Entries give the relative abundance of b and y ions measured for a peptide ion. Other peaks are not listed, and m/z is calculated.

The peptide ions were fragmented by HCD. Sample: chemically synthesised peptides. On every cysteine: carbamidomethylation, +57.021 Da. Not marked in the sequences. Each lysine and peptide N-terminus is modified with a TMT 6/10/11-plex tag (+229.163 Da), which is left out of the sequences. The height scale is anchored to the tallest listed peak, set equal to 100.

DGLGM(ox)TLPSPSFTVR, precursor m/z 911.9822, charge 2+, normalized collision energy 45
1104.605,12.0 <y(10)>; 1003.557,62.0 <y(9)>; 933.491,3.0 <b(7)>; 890.473,38.0 <y(8)>; 820.407,7.0 <b(6)>; 793.420,8.0 <y(7)>; 719.360,9.0 <b(5)>; 711.376,3.0 <y(13)++>; 706.388,30.0 <y(6)>; 609.336,3.0 <y(5)>
572.324,71.0 <b(4)>; 522.303,14.0 <y(4)>; 515.303,38.0 <b(3)>; 502.282,4.0 <y(9)++>; 402.219,64.0 <b(2)>; 375.235,14.0 <y(3)>; 345.197,100.0 <b(1)>; 274.187,24.0 <y(2)>; 175.119,85.0 <y(1)>

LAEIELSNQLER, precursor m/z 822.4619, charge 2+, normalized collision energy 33
1469.805,14.3 <b(11)>; 1301.670,28.6 <y(11)>; 1230.632,14.3 <y(10)>; 1101.590,28.6 <y(9)>; 988.506,28.6 <y(8)>; 898.545,28.6 <b(6)>; 859.463,28.6 <y(7)>; 785.461,71.4 <b(5)>; 746.379,14.3 <y(6)>; 656.418,28.6 <b(4)>
543.334,71.4 <b(3)>; 414.291,42.8 <b(2)>; 343.254,100.0 <b(1)>; 175.119,85.7 <y(1)>

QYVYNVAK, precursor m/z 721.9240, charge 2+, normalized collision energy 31
1085.619,92.0 <y(7)>; 1067.572,32.0 <b(7)>; 996.535,40.0 <b(6)>; 922.556,56.0 <y(6)>; 897.467,32.0 <b(5)>; 823.488,100.0 <y(5)>; 783.424,33.0 <b(4)>; 660.424,42.0 <y(4)>; 620.361,81.0 <b(3)>; 546.381,19.0 <y(3)>
521.292,66.0 <b(2)>; 447.313,51.0 <y(2)>; 376.276,55.0 <y(1)>; 358.229,77.0 <b(1)>

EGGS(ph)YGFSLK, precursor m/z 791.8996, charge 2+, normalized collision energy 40
943.545,8.0 <y(6)>; 780.482,10.0 <y(5)>; 723.460,8.0 <y(4)>; 576.392,25.0 <y(3)>; 489.360,29.0 <y(2)>; 473.256,16.0 <b(3)>; 416.234,14.0 <b(2)>; 376.276,100.0 <y(1)>; 359.213,46.0 <b(1)>